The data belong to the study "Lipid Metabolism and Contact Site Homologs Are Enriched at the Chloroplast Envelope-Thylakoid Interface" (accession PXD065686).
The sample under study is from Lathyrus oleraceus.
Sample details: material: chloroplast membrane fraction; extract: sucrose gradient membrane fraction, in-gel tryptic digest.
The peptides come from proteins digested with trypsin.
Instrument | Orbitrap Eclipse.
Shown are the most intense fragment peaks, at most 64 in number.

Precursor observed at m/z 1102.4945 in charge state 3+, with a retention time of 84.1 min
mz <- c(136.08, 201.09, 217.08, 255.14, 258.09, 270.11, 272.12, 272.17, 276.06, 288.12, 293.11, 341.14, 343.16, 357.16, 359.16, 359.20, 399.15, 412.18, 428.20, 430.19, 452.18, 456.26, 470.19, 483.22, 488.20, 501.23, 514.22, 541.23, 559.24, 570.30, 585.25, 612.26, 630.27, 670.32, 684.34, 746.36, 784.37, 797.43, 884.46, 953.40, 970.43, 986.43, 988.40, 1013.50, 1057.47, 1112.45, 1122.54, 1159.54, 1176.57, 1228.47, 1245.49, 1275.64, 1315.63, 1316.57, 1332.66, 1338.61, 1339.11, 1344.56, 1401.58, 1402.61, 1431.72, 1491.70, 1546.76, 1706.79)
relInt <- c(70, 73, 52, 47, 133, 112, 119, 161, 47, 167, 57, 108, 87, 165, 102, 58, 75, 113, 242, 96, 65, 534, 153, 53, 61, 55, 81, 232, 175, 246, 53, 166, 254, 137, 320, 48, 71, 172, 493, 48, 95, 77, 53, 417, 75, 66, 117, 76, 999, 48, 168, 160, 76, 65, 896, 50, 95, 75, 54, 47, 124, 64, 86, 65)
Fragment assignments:
- 272.17: y2 +PR
- 359.20: y3 +S
- 456.26: y4 +P
- 570.30: y5 +N
- 684.34: y6 +N
- 797.43: y7 +L
- 884.46: y8 +S
- 1013.50: y9 +E
- 1176.57: y10 +Y
- 1275.64: y11 +V
- 1332.66: y12 +G
- 1431.72: y13 +V
- 1546.76: y14 +D
- 1706.79: y15 +C(cam)
- 1338.61: y24²⁺
- 201.09: b2 +EA
- 288.12: b3 +S
- 488.20: b5 +EA
- 559.24: b6 +A
- 630.27: b7 +A
- 986.43: b10 +PC(cam)V
- 1057.47: b11 +A
- 255.14: y2-NH3
- 1159.54: y10-NH3
- 1315.63: y12-NH3
- 270.11: b3-H2O
- 399.15: b4-H2O
- 470.19: b5-H2O
- 541.23: b6-H2O
- 612.26: b7-H2O
- 217.08: internal SE
- 258.09: internal PC(cam)
- 272.12: internal EAA
- 276.06: internal C(cam)D
- 293.11: internal YE
- 343.16: internal EAAA
- 357.16: internal PC(cam)V
- 359.16: internal ASEA
- 428.20: internal APC(cam)V
- 670.32: internal PC(cam)VALE
- 136.08: immonium Y
- 1339.11: y24²⁺+i
Peptide matches:
1. EASEAAAPC(cam)VALENGEC(cam)DVGVYESLNNPSPR (99%)
Elemental formula: C136H213N39O53S2 | Monoisotopic mass: 3304.4612 Da | Backbone bonds with an ion: 21 of 30 | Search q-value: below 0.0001 | Protein: Urease accessory protein UreH-like transmembrane domain-containing protein (KIW84_050049, A0A9D4WK56) | Species: Pisum sativum | Residues the ladder does not order: E1-A2, E4-A5, P8-V10, L12-E16, P30-R31